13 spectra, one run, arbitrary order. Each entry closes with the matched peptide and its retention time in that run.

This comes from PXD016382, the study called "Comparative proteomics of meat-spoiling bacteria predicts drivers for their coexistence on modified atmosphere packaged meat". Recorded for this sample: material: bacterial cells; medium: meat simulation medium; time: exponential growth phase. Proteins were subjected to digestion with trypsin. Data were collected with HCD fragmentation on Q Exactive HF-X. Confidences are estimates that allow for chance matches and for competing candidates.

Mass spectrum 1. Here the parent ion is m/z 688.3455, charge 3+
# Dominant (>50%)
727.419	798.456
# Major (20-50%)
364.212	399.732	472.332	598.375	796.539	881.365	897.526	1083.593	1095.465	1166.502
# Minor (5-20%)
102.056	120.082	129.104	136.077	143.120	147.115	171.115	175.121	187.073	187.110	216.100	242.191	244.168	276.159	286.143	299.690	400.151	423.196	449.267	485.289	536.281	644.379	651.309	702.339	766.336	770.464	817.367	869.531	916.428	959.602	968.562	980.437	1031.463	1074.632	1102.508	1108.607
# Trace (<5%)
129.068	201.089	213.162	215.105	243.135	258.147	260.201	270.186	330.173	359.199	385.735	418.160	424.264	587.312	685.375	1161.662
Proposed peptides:
1. RNTLIEAVADVDDDLM(ox)EK (99%)
Explained peaks: E immonium 102.056, y1-H2O 129.104, internal AV-CO 143.120, y1 147.115, internal AV 171.115, internal AD 187.073, internal DV-CO 187.110, internal EA 201.089, internal DV 215.105, internal IE 243.135, y2-H2O 258.147, y2 276.159, internal VAD 286.143, b5^2+ 299.690, y3-CH4SO 359.199, b6^2+ 364.212, b7^2+ 399.732, y3 423.196, b8^2+ 449.267, b4 485.289, y4 536.281, y5-CH4SO 587.312, b5 598.375, y5 651.309, y6-CH4SO 702.339, b6 727.419, y6 766.336, a7 770.464, b7 798.456, y7-CH4SO 817.367, a8 869.531, y7 881.365, b8 897.526, b9 968.562, y8 980.437, y9-CH4SO 1031.463, b10 1083.593, y9 1095.465, y10-CH4SO 1102.508, y10 1166.502
Probable second peptide in the scan: AGSSDYPLNVILK (2+), giving b2 129.068, b3 216.100, y2 260.201, b5 418.160, y7 796.539, y8 959.602, y9 1074.632, y10 1161.662
Recorded at 56.5 min

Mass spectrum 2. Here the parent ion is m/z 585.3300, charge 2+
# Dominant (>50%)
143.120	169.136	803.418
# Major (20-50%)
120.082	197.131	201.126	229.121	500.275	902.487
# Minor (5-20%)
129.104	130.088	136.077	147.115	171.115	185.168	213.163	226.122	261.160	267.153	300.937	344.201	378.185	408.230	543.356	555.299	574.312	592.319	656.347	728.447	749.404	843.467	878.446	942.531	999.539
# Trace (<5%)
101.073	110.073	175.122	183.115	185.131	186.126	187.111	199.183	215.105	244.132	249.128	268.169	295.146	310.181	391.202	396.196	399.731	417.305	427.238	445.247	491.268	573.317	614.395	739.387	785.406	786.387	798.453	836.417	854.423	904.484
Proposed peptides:
1. GIPVFTFFNK (99%)
Explained peaks: F immonium 120.082, y1-H2O 129.104, y1-NH3 130.088, a2 143.120, y1 147.115, internal PV-CO 169.136, b2 171.115, internal PV 197.131, y2-NH3 244.132, internal FT 249.128, y2 261.160, internal FF-CO 267.153, b3 268.169, internal FF 295.146, internal PVF 344.201, internal FTF-H2O 378.185, y3-NH3 391.202, internal FTF 396.196, y3 408.230, internal PVFT 445.247, y8-H2O^2+ 491.268, y8^2+ 500.275, y4 555.299, internal PVFTF 592.319, y5 656.347, internal PVFTFF 739.387, y6-H2O 785.406, y6-NH3 786.387, y6 803.418, y7 902.487, y8 999.539
Recorded at 61.2 min

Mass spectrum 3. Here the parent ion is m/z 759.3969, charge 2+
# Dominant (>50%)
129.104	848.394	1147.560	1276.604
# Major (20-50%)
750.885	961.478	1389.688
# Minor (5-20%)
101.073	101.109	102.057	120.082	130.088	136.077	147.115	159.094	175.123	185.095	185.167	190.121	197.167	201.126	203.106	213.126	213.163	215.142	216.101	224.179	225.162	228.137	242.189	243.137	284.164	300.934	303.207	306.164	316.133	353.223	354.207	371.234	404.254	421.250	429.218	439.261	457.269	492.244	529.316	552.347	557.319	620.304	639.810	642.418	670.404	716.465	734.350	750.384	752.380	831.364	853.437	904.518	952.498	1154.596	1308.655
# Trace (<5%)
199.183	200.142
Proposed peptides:
1. KLEWINNQWMR (99%)
Explained peaks: Q immonium 101.073, a1 101.109, E immonium 102.057, W immonium 159.094, y1 175.123, internal IN-CO 200.142, internal LE-CO 215.142, b2-H2O 224.179, b2-NH3 225.162, internal IN 228.137, b2 242.189, internal LE 243.137, y2 306.164, internal EW 316.133, b3-H2O 353.223, b3-NH3 354.207, b3 371.234, internal LEW 429.218, y3 492.244, a4 529.316, b4 557.319, y4 620.304, b5 670.404, y5 734.350, parent-NH3^2+ 750.885, y6-NH3 831.364, y6 848.394, y7 961.478, y8 1147.560, y9 1276.604, y10 1389.688
Recorded at 50.0 min

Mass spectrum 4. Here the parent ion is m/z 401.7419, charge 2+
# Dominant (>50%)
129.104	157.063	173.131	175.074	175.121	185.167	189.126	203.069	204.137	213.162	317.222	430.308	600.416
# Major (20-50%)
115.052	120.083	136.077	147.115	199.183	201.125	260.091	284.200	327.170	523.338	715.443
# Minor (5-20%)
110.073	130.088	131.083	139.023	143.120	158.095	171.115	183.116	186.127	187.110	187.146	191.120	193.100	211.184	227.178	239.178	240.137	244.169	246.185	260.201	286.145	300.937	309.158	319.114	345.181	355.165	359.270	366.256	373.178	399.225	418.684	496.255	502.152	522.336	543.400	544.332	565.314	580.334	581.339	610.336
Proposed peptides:
1. SDGLLLGK (99%)
Explained peaks: y1-H2O 129.104, y1-NH3 130.088, y1 147.115, a2 175.074, y2-H2O 186.127, y2-NH3 187.110, b2 203.069, y2 204.137, b3 260.091, internal GLL 284.200, internal DGL 286.145, y3 317.222, a4 345.181, b4-H2O 355.165, b4 373.178, y4 430.308, b6-H2O 581.339, y6 600.416, y7 715.443
Recorded at 42.0 min

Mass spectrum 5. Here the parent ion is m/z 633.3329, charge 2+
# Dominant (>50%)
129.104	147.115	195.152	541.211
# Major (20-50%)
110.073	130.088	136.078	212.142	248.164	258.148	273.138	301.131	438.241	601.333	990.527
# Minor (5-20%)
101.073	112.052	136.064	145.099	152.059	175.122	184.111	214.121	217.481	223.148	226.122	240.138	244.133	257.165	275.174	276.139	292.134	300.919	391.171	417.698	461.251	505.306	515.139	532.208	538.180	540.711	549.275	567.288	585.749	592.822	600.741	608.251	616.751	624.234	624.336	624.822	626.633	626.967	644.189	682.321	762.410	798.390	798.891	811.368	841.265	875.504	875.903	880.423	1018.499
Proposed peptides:
1. M(ox)KDLQESGITK (99%)
Explained peaks: Q immonium 101.073, y1-H2O 129.104, y1-NH3 130.088, y1 147.115, b2-CH4SO 212.142, internal SGI-H2O 240.138, y2 248.164, internal SGI 258.148, b2 276.139, b3 391.171, y5 505.306, parent-CH4SO^2+ 601.333, parent-H2O^2+ 624.336, parent-NH3^2+ 624.822, y7 762.410, y8 875.504, y9 990.527, b9 1018.499
Recorded at 26.8 min

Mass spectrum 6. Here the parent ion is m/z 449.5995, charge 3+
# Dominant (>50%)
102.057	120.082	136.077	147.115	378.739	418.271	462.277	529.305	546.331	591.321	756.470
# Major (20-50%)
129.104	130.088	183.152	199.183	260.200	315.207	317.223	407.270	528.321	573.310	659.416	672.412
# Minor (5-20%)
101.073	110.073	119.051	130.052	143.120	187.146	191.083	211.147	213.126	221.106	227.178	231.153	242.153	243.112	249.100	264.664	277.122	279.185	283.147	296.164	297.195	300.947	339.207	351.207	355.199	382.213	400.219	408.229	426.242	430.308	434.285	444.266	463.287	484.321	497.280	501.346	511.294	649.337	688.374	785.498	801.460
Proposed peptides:
1. KSVFEPLQTGIK (99%)
Explained peaks: Q immonium 101.073, E immonium 102.057, F immonium 120.082, y1-H2O 129.104, y1-NH3 130.088, y1 147.115, internal PL-CO 183.152, internal PL 211.147, internal LQ 242.153, y2 260.200, y5-H2O^2+ 264.664, internal FE 277.122, b5^2+ 296.164, b3-H2O 297.195, b3 315.207, y3 317.223, internal PLQ 339.207, y7^2+ 378.739, y4 418.271, a4 434.285, b4-H2O 444.266, b4 462.277, internal PLQTG 497.280, y5-H2O 528.321, y5-NH3 529.305, y5 546.331, b5-H2O 573.310, b5 591.321, y6 659.416, b6 688.374, y7 756.470, b7 801.460
Recorded at 44.1 min

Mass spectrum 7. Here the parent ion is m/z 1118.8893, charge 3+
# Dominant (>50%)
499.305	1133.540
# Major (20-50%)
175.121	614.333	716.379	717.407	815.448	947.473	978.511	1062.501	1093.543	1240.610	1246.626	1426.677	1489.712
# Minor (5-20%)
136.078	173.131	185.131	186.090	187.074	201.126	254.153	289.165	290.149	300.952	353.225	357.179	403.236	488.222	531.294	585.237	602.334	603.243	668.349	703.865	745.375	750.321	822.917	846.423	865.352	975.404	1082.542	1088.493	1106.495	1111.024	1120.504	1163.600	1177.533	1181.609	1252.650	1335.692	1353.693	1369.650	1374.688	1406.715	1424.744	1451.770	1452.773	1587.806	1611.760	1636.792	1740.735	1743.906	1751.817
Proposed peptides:
1. ALSVWATEHSVATAYGVGQGEFDYVNAQLDR (99%)
Explained peaks: Y immonium 136.078, internal LS-CO 173.131, y1 175.121, b2 185.131, internal GQ 186.090, internal GE 187.074, internal LS 201.126, b3-H2O 254.153, y2 290.149, b4-H2O 353.225, internal QLD 357.179, y3 403.236, internal WATE 488.222, y4 531.294, y5 602.334, b13-H2O^2+ 668.349, b14-H2O^2+ 703.865, y6 716.379, y7 815.448, b16^2+ 822.917, y8 978.511, b10 1082.542, y9 1093.543, b11-H2O 1163.600, b11 1181.609, y10 1240.610, b12 1252.650, b13-H2O 1335.692, b13 1353.693, y11 1369.650, b14-H2O 1406.715, b14 1424.744, y12 1426.677, b15 1587.806, y14 1611.760, b17 1743.906
Recorded at 59.3 min

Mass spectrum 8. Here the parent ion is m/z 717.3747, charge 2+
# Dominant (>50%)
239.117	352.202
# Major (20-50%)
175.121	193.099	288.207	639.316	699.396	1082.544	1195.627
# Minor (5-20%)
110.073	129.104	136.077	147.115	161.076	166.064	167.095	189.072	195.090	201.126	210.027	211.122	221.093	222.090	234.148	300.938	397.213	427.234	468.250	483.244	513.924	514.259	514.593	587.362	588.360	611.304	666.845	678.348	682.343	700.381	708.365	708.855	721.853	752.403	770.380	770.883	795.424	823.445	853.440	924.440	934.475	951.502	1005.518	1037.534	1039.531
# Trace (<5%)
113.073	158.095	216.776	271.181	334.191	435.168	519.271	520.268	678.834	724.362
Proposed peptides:
1. THLMQAIGNAYSK (99%)
Explained peaks: H immonium 110.073, y1-H2O 129.104, Y immonium 136.077, y1 147.115, a2 211.122, y2 234.148, b2 239.117, b3-H2O 334.191, b3 352.202, y3 397.213, y4 468.250, b4 483.244, b10^2+ 519.271, b5 611.304, y6 639.316, y12^2+ 666.845, b6 682.343, parent-H2O^2+ 708.365, parent-NH3^2+ 708.855, y7 752.403, b7 795.424, y8 823.445, y9-NH3 934.475, y9 951.502, b10 1037.534, y10 1082.544, y11 1195.627
Recorded at 39.1 min

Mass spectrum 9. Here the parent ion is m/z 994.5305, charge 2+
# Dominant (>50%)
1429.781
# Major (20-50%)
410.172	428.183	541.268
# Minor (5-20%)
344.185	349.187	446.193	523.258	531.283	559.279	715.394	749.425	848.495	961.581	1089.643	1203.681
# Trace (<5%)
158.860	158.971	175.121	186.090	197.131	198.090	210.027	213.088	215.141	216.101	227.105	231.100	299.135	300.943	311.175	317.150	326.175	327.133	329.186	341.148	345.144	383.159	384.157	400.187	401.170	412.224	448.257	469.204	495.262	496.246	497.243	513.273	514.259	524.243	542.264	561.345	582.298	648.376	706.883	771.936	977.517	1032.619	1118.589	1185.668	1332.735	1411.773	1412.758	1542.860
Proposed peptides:
1. ETNTLPENGAIVTSIVSSR (99%)
Explained peaks: y1 175.121, internal TL-H2O 197.131, internal TN-H2O 198.090, b2-H2O 213.088, internal TL 215.141, internal TN 216.101, internal PE 227.105, b2 231.100, internal NTL-H2O 311.175, a3 317.150, b3-H2O 327.133, internal NTL 329.186, internal PEN 341.148, b3 345.144, y3 349.187, b4-H2O 428.183, b4 446.193, y4 448.257, a5 531.283, b5-H2O 541.268, b5 559.279, y5 561.345, internal PENGAI 582.298, y6 648.376, y14-NH3^2+ 706.883, y14^2+ 715.394, y7 749.425, y15^2+ 771.936, y8 848.495, y9 961.581, y10 1032.619, y11 1089.643, y12-H2O 1185.668, y12 1203.681, y13 1332.735, y14-H2O 1411.773, y14-NH3 1412.758, y14 1429.781, y15 1542.860
Recorded at 52.8 min

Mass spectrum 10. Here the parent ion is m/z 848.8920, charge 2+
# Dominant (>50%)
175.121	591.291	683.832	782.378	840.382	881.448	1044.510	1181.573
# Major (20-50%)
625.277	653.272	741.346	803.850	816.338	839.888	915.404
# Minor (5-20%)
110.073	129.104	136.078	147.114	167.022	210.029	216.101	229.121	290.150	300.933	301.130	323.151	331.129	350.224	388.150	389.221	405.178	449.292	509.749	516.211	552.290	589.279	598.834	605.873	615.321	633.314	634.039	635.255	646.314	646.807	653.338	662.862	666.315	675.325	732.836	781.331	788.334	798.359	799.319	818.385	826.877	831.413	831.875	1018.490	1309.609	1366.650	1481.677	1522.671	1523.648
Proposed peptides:
1. TNDGQHYVETYVDR (99%)
Explained peaks: H immonium 110.073, Y immonium 136.078, y1 175.121, b2 216.101, internal VE 229.121, y2 290.150, internal GQH 323.151, b3 331.129, b4 388.150, y3 389.221, b5 516.211, y4 552.290, y9^2+ 591.291, a6 625.277, b6-H2O 635.255, y10-H2O^2+ 646.314, y10-NH3^2+ 646.807, b6 653.272, y5 653.338, y11^2+ 683.832, y12-NH3^2+ 732.836, y12^2+ 741.346, y6 782.378, b7 816.338, parent-H2O^2+ 839.888, parent-NH3^2+ 840.382, y7 881.448, b8 915.404, y8 1044.510, y9 1181.573, y11 1366.650, y12 1481.677, b13 1522.671
Recorded at 37.5 min

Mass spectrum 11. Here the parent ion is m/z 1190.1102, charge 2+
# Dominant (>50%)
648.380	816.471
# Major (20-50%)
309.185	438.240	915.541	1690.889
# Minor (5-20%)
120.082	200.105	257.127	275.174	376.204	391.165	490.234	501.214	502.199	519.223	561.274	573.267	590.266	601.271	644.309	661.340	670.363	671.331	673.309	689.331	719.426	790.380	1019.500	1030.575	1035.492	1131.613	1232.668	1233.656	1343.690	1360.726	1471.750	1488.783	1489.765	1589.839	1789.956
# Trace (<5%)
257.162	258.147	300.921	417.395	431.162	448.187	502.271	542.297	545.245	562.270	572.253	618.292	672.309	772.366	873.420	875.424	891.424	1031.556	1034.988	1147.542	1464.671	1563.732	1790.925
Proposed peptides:
1. AQGFDAVTTQQTTDVPAPIYQK (99%)
Explained peaks: F immonium 120.082, b2 200.105, b3 257.127, y2-H2O 257.162, y2-NH3 258.147, y2 275.174, internal GFDA 391.165, y3 438.240, internal QGFD 448.187, b5-H2O 501.214, b5-NH3 502.199, internal PIYQ 502.271, b5 519.223, a6 562.270, b6-H2O 572.253, b6 590.266, y5 648.380, a7 661.340, internal PAPIYQ 670.363, b7-H2O 671.331, b7-NH3 672.309, b7 689.331, y6 719.426, b8-H2O 772.366, b8 790.380, y7 816.471, b9-H2O 873.420, b9 891.424, y8 915.541, b10 1019.500, y9 1030.575, y10 1131.613, b11 1147.542, y11 1232.668, y12-NH3 1343.690, y12 1360.726, b14 1464.671, y13-NH3 1471.750, y13 1488.783, b15 1563.732, y14 1589.839, y15 1690.889, y16 1789.956
Recorded at 47.6 min

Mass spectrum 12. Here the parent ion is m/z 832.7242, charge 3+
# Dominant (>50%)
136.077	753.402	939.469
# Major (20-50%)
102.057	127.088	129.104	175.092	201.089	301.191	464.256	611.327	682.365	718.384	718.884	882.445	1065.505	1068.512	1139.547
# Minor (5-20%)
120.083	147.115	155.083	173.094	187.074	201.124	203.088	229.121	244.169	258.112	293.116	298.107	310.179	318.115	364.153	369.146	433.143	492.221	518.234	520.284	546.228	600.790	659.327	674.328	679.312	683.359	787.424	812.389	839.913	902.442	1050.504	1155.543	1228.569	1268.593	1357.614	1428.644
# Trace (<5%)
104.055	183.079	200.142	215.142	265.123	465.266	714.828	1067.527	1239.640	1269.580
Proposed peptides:
1. AMDDLKLDYYEAEGEAAFYGPK (99%)
Explained peaks: E immonium 102.057, M immonium 104.055, F immonium 120.083, internal GP-CO 127.088, y1-H2O 129.104, Y immonium 136.077, y1 147.115, internal GP 155.083, internal EA-CO 173.094, a2 175.092, internal EA-H2O 183.079, internal EG 187.074, internal EA 201.089, internal DL-CO 201.124, b2 203.088, internal DL 229.121, y2 244.169, internal AEG 258.112, internal YE-CO 265.123, internal YE 293.116, y3 301.191, b3 318.115, internal YEA 364.153, b4 433.143, y4 464.256, a5 518.234, internal KLDY 520.284, b5 546.228, y5 611.327, b6 674.328, b11^2+ 679.312, y6 682.365, b12^2+ 714.828, y7 753.402, y8 882.445, b8 902.442, y9 939.469, y10-H2O 1050.504, b9 1065.505, y10 1068.512, y11 1139.547, b10 1228.569, y12 1268.593, b11 1357.614, b12 1428.644
Recorded at 55.4 min

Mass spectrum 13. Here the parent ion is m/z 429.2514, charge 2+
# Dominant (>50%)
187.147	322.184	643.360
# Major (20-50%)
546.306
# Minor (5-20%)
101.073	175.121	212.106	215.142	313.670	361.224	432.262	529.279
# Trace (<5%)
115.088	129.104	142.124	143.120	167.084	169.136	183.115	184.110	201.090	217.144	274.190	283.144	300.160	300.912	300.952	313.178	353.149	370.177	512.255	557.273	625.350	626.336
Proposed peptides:
1. TLPNASVR (99%)
Explained peaks: y1 175.121, internal PN-CO 184.110, a2 187.147, internal PN 212.106, b2 215.142, y2 274.190, internal PNA 283.144, y6-H2O^2+ 313.178, y6-NH3^2+ 313.670, y6^2+ 322.184, y3 361.224, internal PNAS 370.177, y4 432.262, y5-NH3 529.279, y5 546.306, y6-H2O 625.350, y6-NH3 626.336, y6 643.360
Recorded at 30.5 min